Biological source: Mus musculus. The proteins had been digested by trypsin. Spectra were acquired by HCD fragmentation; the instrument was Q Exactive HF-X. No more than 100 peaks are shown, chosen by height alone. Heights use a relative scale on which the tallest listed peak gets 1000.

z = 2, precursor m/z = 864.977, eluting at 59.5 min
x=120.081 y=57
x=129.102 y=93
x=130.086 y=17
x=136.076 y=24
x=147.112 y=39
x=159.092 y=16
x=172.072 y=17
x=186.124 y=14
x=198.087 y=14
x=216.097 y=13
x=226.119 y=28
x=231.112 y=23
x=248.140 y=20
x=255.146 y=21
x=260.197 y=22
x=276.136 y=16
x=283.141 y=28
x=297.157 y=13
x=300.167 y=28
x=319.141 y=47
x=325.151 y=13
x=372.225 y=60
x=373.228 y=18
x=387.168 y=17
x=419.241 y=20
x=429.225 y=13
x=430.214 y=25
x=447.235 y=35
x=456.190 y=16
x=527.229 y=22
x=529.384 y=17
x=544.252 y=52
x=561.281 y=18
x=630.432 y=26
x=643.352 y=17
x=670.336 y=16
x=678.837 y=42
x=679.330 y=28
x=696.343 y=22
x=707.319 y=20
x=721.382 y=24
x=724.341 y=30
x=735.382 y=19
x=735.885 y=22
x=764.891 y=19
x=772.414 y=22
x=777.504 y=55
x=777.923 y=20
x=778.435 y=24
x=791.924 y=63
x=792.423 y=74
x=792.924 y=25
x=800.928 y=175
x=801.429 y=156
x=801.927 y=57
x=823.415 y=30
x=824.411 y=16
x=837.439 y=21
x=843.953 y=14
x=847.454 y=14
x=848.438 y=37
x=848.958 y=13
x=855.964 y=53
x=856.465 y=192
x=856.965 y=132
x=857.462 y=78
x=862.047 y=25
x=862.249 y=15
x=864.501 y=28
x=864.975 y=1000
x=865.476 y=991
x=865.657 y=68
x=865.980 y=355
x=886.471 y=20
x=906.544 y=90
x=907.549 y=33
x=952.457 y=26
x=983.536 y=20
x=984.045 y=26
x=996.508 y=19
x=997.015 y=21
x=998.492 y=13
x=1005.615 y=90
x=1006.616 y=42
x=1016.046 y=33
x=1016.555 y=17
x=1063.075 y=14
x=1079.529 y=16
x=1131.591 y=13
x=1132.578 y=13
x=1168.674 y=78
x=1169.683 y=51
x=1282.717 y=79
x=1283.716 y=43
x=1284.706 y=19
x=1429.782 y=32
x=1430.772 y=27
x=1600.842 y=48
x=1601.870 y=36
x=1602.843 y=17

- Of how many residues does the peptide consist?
  14 residues in total.

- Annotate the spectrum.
  y1 +K = 147.112 | y2 +L = 260.197 | y4 +RI = 529.384 | y5 +T = 630.432 | y6 +F = 777.504 | y7 +E = 906.544 | y8 +V = 1005.615 | y9 +Y = 1168.674 | y10 +N = 1282.717 | y11 +F = 1429.782 | y12++ +N = 772.414 | y13 +G = 1600.842 | y13++ = 800.928 | b2 +KG = 186.124 | b3 +N = 300.167 | b4 +F = 447.235 | b5 +N = 561.281 | b6 +Y = 724.341 | b7 +V = 823.415 | b8 +E = 952.457 | b11++ +FTR = 678.837 | b12++ +I = 735.382 | b13++ +L = 791.924 | y1-H2O = 129.102 | y1-NH3 = 130.086 | y13-NH3++ = 792.423 | b3-NH3 = 283.141 | b4-H2O = 429.225 | b4-NH3 = 430.214 | b5-NH3 = 544.252 | b6-NH3 = 707.319 | b11-NH3++ = 670.336 | a4 = 419.241 | a6 = 696.343 | precursor-H2O++ = 855.964 | precursor-NH3++ = 856.465 | precursor++ = 864.975 | int(GN) = 172.072 | int(GNF) = 319.141 | immonium F = 120.081 | immonium Y = 136.076 | b12++ M+1 = 735.885 | y13-NH3++ M+1 = 792.924 | y13++ M+1 = 801.429 | y13++ M+2 = 801.927 | precursor-NH3++ M+1 = 856.965 | precursor-NH3++ M+2 = 857.462 | precursor++ M+1 = 865.476 | precursor++ M+2 = 865.980 | y7 M+1 = 907.549 | y8 M+1 = 1006.616 | y9 M+1 = 1169.683 | y10 M+1 = 1283.716

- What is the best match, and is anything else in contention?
  KGNFNYVEFTRILK - near certain

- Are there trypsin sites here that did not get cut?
  Yes; the enzyme missed 2, after K1 and R11.

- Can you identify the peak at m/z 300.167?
  The peak at m/z 300.167 is b3: the first 3 residues (KGN), charge 1+.

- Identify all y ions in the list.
  y1, y2, y4, y5, y6, y7, y8, y9, y10, y11, y12 and y13.